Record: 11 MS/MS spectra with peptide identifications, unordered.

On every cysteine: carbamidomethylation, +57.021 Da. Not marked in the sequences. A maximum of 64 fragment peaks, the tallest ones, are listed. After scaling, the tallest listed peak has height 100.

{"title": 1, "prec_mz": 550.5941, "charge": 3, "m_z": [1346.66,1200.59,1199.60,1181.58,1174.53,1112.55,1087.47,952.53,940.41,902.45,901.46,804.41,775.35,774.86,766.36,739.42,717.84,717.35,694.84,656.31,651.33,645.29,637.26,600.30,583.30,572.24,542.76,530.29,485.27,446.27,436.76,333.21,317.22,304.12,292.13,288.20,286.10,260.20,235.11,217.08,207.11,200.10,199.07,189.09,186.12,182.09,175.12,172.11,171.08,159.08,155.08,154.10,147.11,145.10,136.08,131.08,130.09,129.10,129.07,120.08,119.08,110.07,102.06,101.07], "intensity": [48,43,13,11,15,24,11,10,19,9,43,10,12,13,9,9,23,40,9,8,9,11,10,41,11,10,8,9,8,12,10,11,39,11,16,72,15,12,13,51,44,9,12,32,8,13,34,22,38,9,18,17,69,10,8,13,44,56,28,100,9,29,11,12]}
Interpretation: TDSFSCNVRHEGLK (firm)
Residues whose order the peaks leave open: N7-V8, R9-E11
Fragment annotation: 147.11 is y1; 260.20 is y2; 317.22 is y3; 739.42 is y6; 952.53 is y8; 1112.55 is y9; 1199.60 is y10; 600.30 is y10^2+; 1346.66 is y11; 717.35 is y12^2+; 774.86 is y13^2+; 217.08 is b2; 129.10 is y1-H2O; 130.09 is y1-NH3; 1181.58 is y10-H2O; 766.36 is y13-NH3^2+; 199.07 is b2-H2O; 286.10 is b3-H2O; 189.09 is a2; 207.11 is int. SF-CO; 235.11 is int. SF; 102.06 is imm E; 110.07 is imm H; 120.08 is imm F

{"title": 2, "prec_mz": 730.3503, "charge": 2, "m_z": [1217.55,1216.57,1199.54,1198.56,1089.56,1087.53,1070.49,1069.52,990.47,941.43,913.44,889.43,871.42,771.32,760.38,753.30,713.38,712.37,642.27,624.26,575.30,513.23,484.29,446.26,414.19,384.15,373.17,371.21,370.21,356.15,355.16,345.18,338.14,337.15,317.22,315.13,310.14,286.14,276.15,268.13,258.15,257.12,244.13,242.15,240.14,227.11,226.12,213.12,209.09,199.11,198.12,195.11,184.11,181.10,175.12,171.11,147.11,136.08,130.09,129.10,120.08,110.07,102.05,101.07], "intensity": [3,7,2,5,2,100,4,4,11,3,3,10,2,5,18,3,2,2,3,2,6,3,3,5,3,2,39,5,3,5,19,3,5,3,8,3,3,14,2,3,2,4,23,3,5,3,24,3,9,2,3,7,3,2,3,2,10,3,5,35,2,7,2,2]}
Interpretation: DKEPTEGQEEGLK (firm)
Residues whose order the peaks leave open: D1-K2, G7-Q8, G11-L12
Fragment annotation: 147.11 is y1; 317.22 is y3; 446.26 is y4; 575.30 is y5; 760.38 is y7; 889.43 is y8; 990.47 is y9; 1087.53 is y10; 1216.57 is y11; 244.13 is b2; 373.17 is b3; 129.10 is y1-H2O; 130.09 is y1-NH3; 871.42 is y8-H2O; 1069.52 is y10-H2O; 1070.49 is y10-NH3; 1198.56 is y11-H2O; 1199.54 is y11-NH3; 226.12 is b2-H2O; 227.11 is b2-NH3; 355.16 is b3-H2O; 345.18 is a3; 171.11 is int. GL; 181.10 is int. PT-H2O; 199.11 is int. PT; 315.13 is int. EGQ; 513.23 is int. PTEGQ; 642.27 is int. PTEGQE; 101.07 is imm Q; 102.05 is imm E

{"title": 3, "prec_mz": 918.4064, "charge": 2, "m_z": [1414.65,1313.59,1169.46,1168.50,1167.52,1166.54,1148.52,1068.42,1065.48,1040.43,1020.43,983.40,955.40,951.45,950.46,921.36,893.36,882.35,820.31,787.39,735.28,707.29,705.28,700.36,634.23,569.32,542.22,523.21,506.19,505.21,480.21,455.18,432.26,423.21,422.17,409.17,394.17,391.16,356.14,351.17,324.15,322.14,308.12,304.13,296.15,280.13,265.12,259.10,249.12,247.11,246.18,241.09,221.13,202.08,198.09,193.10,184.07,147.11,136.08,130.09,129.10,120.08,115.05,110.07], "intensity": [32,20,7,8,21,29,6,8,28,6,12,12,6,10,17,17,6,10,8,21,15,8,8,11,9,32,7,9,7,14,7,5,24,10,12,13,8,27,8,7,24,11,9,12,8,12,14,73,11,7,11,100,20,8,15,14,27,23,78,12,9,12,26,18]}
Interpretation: ASGYTFTDYNM[+15.9949]HWVK (good)
Residues whose order the peaks leave open: A1-T5, F6-M11
Fragment annotation: 147.11 is y1; 246.18 is y2; 432.26 is y3; 569.32 is y4; 480.21 is b5; 129.10 is y1-H2O; 130.09 is y1-NH3; 198.09 is b3-H2O; 322.14 is int. GYT; 409.17 is int. SGYT; 423.21 is int. HWV; 110.07 is imm H; 120.08 is imm F; 136.08 is imm Y

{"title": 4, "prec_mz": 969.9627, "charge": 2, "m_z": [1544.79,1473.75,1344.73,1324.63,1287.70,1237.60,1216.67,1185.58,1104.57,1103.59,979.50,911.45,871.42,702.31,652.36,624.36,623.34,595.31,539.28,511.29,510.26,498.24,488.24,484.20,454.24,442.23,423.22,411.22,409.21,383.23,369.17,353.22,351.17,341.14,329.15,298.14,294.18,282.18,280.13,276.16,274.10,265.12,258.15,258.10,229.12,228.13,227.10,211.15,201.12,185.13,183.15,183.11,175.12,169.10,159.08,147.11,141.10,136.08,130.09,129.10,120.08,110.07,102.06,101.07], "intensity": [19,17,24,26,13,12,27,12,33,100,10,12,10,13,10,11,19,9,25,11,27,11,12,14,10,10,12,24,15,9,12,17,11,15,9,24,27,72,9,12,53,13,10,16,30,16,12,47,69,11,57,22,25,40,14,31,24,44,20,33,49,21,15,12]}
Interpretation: EVSADLSEEENLLTDFK (firm)
Residues whose order the peaks leave open: E1-V2, S3-L6, E10-L12
Fragment annotation: 147.11 is y1; 294.18 is y2; 409.21 is y3; 510.26 is y4; 623.34 is y5; 979.50 is y8; 1237.60 is y10; 1324.63 is y11; 229.12 is b2; 129.10 is y1-H2O; 130.09 is y1-NH3; 298.14 is b3-H2O; 369.17 is b4-H2O; 484.20 is b5-H2O; 102.06 is a1; 201.12 is a2; 258.15 is int. VSA; 274.10 is int. SAD; 120.08 is imm F

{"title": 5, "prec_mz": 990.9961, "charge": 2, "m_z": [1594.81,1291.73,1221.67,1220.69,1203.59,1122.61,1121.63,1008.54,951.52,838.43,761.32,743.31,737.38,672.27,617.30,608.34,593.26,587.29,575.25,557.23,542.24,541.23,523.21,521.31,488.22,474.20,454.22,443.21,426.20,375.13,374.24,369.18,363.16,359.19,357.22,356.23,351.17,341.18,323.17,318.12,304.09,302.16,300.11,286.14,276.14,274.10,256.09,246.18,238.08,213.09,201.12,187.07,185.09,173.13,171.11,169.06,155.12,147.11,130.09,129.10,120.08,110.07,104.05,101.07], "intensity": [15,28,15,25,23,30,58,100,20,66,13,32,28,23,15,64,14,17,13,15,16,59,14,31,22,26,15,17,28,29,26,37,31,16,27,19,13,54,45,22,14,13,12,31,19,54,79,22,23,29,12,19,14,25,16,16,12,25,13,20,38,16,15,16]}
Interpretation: EGSIGDMAVLGITESFQVK (firm)
Residues whose order the peaks leave open: E1-G2, G5-M7
Fragment annotation: 147.11 is y1; 246.18 is y2; 374.24 is y3; 521.31 is y4; 608.34 is y5; 737.38 is y6; 838.43 is y7; 951.52 is y8; 1008.54 is y9; 1121.63 is y10; 1220.69 is y11; 1291.73 is y12; 1594.81 is y15; 187.07 is b2; 274.10 is b3; 761.32 is b8; 129.10 is y1-H2O; 130.09 is y1-NH3; 356.23 is y3-H2O; 357.22 is y3-NH3; 169.06 is b2-H2O; 256.09 is b3-H2O; 369.18 is b4-H2O; 426.20 is b5-H2O; 541.23 is b6-H2O; 672.27 is b7-H2O; 743.31 is b8-H2O; 171.11 is int. IG; 173.13 is int. SI-CO; 201.12 is int. SI; 304.09 is int. GDM; 363.16 is int. SFQ; 101.07 is imm Q; 104.05 is imm M; 120.08 is imm F

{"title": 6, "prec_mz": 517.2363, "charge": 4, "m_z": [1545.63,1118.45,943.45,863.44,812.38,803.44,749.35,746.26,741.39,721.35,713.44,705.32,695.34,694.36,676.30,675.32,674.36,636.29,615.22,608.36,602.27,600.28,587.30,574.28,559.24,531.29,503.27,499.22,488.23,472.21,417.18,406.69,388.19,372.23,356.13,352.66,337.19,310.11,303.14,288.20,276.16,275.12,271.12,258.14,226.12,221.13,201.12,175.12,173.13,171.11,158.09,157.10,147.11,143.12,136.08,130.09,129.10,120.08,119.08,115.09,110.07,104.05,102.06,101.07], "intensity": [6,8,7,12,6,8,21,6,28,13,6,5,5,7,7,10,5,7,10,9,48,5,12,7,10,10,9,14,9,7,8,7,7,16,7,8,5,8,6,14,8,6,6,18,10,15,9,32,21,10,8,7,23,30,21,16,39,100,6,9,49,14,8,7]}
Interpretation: MREANFTVSSMHGDMPQK (firm)
Residues whose order the peaks leave open: M1-A4, F6-V8, G13-D14, P16-Q17
Fragment annotation: 147.11 is y1; 372.23 is y3; 503.27 is y4; 675.32 is y6; 812.38 is y7; 406.69 is y7^2+; 472.21 is y8^2+; 559.24 is y10^2+; 488.23 is b4; 602.27 is b5; 129.10 is y1-H2O; 130.09 is y1-NH3; 258.14 is y2-NH3; 600.28 is y5-H2O; 574.28 is a5; 173.13 is int. TV-CO; 201.12 is int. TV; 226.12 is int. PQ; 101.07 is imm Q; 102.06 is imm E; 104.05 is imm M; 110.07 is imm H; 120.08 is imm F

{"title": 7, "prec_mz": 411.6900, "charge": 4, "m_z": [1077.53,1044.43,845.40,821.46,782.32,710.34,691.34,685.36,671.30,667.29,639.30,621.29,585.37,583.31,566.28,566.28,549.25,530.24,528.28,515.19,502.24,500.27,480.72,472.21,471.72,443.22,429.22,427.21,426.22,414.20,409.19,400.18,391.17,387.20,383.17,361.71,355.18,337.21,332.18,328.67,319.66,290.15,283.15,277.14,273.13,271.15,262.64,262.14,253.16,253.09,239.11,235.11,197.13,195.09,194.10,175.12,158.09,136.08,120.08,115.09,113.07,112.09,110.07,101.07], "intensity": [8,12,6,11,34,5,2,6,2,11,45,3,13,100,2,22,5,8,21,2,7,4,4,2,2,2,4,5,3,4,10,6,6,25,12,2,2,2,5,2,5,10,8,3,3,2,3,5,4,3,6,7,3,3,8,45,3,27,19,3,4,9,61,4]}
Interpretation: QDRFHDFDHRDR (firm)
Residues whose order the peaks leave open: Q1-F4, F7-D8, H9-R10
Fragment annotation: 175.12 is y1; 290.15 is y2; 583.31 is y4; 845.40 is y6; 480.72 is y7^2+; 549.25 is y8^2+; 400.18 is b6^2+; 158.09 is y1-NH3; 429.22 is y3-NH3; 566.28 is y4-NH3; 283.15 is y4-H2O^2+; 414.20 is y6-H2O^2+; 471.72 is y7-H2O^2+; 472.21 is y7-NH3^2+; 383.17 is b3-NH3; 530.24 is b4-NH3; 667.29 is b5-NH3; 782.32 is b6-NH3; 391.17 is b6-H2O^2+; 1044.43 is b8-NH3; 101.07 is a1; 253.09 is int. HD; 409.19 is int. DHR; 515.19 is int. HDFD; 110.07 is imm H; 112.09 is imm R-NH3; 120.08 is imm F

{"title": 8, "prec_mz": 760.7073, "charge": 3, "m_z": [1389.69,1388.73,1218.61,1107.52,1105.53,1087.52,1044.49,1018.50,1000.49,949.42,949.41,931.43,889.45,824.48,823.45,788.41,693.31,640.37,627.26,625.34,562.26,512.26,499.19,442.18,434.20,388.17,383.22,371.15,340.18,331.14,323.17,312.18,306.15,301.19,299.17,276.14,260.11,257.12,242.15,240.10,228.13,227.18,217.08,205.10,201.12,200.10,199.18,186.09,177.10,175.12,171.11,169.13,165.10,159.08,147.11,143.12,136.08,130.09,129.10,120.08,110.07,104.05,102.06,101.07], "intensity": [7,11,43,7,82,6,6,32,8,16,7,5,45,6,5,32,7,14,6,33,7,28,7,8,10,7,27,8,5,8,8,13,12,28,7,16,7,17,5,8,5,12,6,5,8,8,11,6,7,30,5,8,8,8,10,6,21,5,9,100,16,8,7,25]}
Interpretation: TGFQQMAQGLLSETYLEAHR (firm)
Residues whose order the peaks leave open: T1-G2, A7-Q8
Fragment annotation: 175.12 is y1; 312.18 is y2; 383.22 is y3; 512.26 is y4; 625.34 is y5; 788.41 is y6; 889.45 is y7; 1018.50 is y8; 1105.53 is y9; 1218.61 is y10; 1388.73 is y12; 159.08 is b2; 306.15 is b3; 434.20 is b4; 562.26 is b5; 693.31 is b6; 949.42 is b9; 1000.49 is y8-H2O; 1087.52 is y9-H2O; 1044.49 is b10-H2O; 143.12 is int. GL-CO; 171.11 is int. GL; 177.10 is int. GF-CO; 186.09 is int. QG; 199.18 is int. LL-CO; 200.10 is int. AQ; 201.12 is int. LS; 205.10 is int. GF; 217.08 is int. SE; 227.18 is int. LL; 257.12 is int. QQ; 276.14 is int. FQ; 299.17 is int. QGL; 331.14 is int. QMA; 101.07 is imm Q; 102.06 is imm E; 104.05 is imm M; 110.07 is imm H; 120.08 is imm F; 136.08 is imm Y

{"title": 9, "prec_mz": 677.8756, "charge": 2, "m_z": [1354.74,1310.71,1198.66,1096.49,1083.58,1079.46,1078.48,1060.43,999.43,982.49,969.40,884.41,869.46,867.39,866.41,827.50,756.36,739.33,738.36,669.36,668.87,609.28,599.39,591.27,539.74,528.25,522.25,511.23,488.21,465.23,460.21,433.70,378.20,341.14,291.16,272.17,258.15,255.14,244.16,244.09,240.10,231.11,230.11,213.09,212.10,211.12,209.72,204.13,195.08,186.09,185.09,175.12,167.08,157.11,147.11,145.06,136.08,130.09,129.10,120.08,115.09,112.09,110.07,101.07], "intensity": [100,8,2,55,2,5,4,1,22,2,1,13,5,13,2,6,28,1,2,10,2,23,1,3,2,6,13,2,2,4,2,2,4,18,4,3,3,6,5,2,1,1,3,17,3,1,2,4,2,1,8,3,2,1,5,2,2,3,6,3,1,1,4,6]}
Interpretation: RANADVEIITPR (firm)
Residues whose order the peaks leave open: A2-D5, V6-E7, I9-T10
Fragment annotation: 175.12 is y1; 272.17 is y2; 599.39 is y5; 827.50 is y7; 1198.66 is y11; 528.25 is b5; 756.36 is b7; 869.46 is b8; 1083.58 is b10; 157.11 is y1-H2O; 255.14 is y2-NH3; 211.12 is b2-NH3; 511.23 is b5-NH3; 738.36 is b7-H2O; 739.33 is b7-NH3; 668.87 is precursor-H2O^2+; 669.36 is precursor-NH3^2+; 1354.74 is precursor; 112.09 is imm R-NH3

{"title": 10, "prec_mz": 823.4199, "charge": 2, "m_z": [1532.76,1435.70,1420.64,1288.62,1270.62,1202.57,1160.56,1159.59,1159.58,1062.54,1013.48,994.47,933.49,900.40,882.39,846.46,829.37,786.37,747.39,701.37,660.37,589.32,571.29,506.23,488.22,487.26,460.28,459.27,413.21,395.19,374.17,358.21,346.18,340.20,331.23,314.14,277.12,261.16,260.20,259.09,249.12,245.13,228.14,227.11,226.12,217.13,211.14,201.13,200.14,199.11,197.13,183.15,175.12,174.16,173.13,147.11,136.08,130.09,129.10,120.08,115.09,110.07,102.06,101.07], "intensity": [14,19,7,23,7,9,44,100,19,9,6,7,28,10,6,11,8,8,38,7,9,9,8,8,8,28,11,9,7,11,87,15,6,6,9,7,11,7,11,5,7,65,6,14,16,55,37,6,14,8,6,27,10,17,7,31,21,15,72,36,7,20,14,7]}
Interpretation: IPFEPESVSAEEALK (firm)
Residues whose order the peaks leave open: none
Fragment annotation: 147.11 is y1; 260.20 is y2; 331.23 is y3; 460.28 is y4; 589.32 is y5; 660.37 is y6; 747.39 is y7; 846.46 is y8; 933.49 is y9; 1062.54 is y10; 1159.58 is y11; 1288.62 is y12; 1435.70 is y13; 1532.76 is y14; 211.14 is b2; 358.21 is b3; 487.26 is b4; 129.10 is y1-H2O; 130.09 is y1-NH3; 571.29 is y11-H2O^2+; 1270.62 is y12-H2O; 340.20 is b3-H2O; 183.15 is a2; 314.14 is int. PES; 374.17 is int. PFE; 102.06 is imm E; 120.08 is imm F

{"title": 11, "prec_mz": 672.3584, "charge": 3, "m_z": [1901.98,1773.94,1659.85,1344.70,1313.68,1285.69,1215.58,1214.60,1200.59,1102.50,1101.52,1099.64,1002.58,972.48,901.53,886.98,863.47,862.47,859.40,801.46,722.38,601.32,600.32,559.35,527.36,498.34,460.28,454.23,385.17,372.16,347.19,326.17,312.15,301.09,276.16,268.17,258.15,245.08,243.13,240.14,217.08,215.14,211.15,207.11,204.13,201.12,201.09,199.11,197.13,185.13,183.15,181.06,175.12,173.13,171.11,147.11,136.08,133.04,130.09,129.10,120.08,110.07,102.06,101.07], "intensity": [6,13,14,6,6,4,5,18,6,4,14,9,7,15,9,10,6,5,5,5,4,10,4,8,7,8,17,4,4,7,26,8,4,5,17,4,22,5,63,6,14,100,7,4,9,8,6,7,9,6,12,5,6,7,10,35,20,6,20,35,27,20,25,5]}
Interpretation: LELSENRISGDLEVLAEK (firm)
Residues whose order the peaks leave open: S4-D11, L12-E13
Fragment annotation: 147.11 is y1; 276.16 is y2; 347.19 is y3; 460.28 is y4; 559.35 is y5; 1659.85 is y15; 886.98 is y16^2+; 1901.98 is y17; 243.13 is b2; 1214.60 is b11; 129.10 is y1-H2O; 130.09 is y1-NH3; 258.15 is y2-H2O; 215.14 is a2; 173.13 is int. LS-CO; 185.13 is int. LA; 201.09 is int. AE; 201.12 is int. LS; 217.08 is int. SE; 102.06 is imm E

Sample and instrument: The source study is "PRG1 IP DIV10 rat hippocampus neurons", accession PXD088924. The origin of the sample is Rattus norvegicus. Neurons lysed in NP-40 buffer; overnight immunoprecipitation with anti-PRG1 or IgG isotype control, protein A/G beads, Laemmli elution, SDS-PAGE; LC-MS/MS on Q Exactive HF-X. Protease for the digest: trypsin. MS instrument: Q Exactive HF-X. The software merged each recognised isotope cluster into one peak at charge 1.